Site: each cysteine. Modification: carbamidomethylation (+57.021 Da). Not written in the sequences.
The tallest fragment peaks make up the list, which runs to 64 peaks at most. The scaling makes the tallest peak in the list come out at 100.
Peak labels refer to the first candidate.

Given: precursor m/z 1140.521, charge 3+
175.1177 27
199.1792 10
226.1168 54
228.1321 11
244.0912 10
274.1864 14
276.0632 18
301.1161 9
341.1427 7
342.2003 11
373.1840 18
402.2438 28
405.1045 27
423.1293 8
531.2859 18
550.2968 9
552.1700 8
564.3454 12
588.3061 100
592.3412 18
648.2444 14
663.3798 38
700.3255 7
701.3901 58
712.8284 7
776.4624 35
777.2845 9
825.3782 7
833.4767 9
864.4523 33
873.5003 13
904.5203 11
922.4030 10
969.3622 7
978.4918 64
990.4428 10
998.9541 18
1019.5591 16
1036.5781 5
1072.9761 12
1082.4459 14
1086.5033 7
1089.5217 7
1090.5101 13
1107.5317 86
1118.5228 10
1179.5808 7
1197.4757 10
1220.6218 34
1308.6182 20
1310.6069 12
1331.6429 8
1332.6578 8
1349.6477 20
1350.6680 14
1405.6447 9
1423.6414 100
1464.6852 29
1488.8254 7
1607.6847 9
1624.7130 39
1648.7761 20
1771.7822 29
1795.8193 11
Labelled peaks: y1 +R (175.1177), y2 +V (274.1864), y3 +Q (402.2438), b3 +LLD (342.2003), b5 +LH (592.3412), b6 +A (663.3798), b7 +L (776.4624), b8 +G (833.4767), b9 +A (904.5203), b24^2 (1423.6414), a2 (199.1792), a5 (564.3454), int(DPQ) (341.1427), int(PQF) (373.1840), int(CED) (405.1045), int(FCD) (423.1293), int(FCDE) (552.1700), int(PQFCD) (648.2444), int(PQFCDE) (777.2845)
Peptide: LLDLHALGAECEDPQFCDEIENYLGDQVR
Estimated confidence: 0.90
Also possible: none in contention
PTMs: only the fixed ones
Monoisotopic mass: 3418.5446 Da
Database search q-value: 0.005
Neutral mass: 3418.541 Da

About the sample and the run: Digestion of the proteins employed trypsin. Tandem mass spectra were obtained on Q Exactive.